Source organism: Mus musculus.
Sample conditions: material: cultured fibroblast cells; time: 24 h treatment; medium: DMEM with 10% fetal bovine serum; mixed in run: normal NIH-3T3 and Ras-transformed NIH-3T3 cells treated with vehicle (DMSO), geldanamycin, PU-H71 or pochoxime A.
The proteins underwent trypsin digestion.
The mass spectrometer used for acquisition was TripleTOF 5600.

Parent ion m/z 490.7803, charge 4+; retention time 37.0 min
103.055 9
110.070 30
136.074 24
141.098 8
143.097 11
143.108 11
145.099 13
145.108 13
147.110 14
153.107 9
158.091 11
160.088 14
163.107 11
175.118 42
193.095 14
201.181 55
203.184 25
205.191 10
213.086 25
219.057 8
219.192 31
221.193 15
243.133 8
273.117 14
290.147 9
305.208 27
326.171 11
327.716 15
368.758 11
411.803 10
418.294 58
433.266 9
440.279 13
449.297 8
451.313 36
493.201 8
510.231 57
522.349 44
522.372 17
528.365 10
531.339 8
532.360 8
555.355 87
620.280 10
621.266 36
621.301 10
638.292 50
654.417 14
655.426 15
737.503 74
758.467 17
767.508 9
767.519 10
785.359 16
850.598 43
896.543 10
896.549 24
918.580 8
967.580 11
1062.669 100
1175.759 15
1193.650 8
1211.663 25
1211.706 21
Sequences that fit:
- (itraq8)-K(itraq8)LPDIFQGYDR, probability 99%
Mods: an iTRAQ 8-plex tag on the N-terminus and an iTRAQ 8-plex tag on K1 | Formula: C76[13C]14H142N22[15N]2O24 | Calculated monoisotopic mass: 1959.1039 Da | Error: -6.0 ppm | Share of listed intensity explained: 37% | Taxon: Mus musculus | Stretches of unproven order: P3-D4, G8-Y9
Marked peaks: 136.074 = imm Y | 158.091 = y1-NH3 | 175.118 = y1 | 273.117 = y2-NH3 | 290.147 = y2 | 326.171 = internal LPD | 493.201 = y4-NH3 | 510.231 = y4 | 620.280 = y5-H2O | 621.266 = y5-NH3 | 638.292 = y5 | 737.503 = b1 | 785.359 = y6 | 850.598 = b2 | 1062.669 = b4 | 1175.759 = b5